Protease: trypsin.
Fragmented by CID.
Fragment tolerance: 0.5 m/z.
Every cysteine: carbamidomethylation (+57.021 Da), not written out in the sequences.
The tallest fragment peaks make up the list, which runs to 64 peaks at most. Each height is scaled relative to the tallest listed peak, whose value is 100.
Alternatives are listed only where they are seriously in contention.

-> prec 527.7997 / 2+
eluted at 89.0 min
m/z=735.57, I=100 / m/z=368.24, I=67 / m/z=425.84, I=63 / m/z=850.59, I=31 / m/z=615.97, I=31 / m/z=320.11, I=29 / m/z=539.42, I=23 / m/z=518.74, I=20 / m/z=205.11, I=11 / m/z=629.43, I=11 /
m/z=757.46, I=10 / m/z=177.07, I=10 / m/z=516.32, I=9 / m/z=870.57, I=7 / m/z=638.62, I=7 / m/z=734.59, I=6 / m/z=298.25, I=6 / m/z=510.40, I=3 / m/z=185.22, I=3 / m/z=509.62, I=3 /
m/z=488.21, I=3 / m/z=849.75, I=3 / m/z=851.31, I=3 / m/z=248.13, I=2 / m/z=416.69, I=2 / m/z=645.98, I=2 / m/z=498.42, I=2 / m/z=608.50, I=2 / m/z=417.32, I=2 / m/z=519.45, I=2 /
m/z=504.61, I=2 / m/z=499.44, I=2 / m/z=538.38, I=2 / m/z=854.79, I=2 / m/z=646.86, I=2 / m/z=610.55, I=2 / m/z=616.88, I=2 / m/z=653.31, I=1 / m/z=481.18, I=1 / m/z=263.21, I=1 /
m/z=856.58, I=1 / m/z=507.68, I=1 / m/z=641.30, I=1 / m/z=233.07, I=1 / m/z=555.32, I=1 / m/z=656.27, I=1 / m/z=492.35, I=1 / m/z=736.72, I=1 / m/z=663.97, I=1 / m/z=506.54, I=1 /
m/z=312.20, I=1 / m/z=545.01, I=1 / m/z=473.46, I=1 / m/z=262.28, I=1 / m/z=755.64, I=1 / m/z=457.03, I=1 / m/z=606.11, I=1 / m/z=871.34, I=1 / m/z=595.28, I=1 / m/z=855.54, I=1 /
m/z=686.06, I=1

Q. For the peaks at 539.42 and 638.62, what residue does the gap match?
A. Gap 99.20: valine (V), residue mass 99.07.

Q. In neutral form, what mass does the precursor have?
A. 1053.585 Da, which is the difference m/z − 1.00728 multiplied by 2.

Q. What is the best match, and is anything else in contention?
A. GFDPVLQIR(+10.01)
Chance of being right: 0.99

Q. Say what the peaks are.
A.
* 185.22 = y1
* 298.25 = y2
* 539.42 = y4
* 638.62 = y5
* 735.57 = y6
* 368.24 = y6(2+)
* 850.59 = y7
* 425.84 = y7(2+)
* 205.11 = b2
* 320.11 = b3
* 417.32 = b4
* 516.32 = b5
* 629.43 = b6
* 757.46 = b7
* 870.57 = b8
* 498.42 = b5-H2O
* 177.07 = a2
* 518.74 = prec-H2O(2+)
* 736.72 = y6 M+1

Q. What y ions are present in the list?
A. y1, y2, y4, y5, y6 and y7.

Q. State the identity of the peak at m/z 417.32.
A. m/z 417.32 is labelled b4, which refers to the first 4 residues (GFDP), charge 1+.

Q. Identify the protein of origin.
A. Aminoacyltransferase FemA (femA, P0A0A5), residues 148 to 156; it is shared, with other genes numbering 2.

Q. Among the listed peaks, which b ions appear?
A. b2, b3, b4, b5, b6, b7 and b8.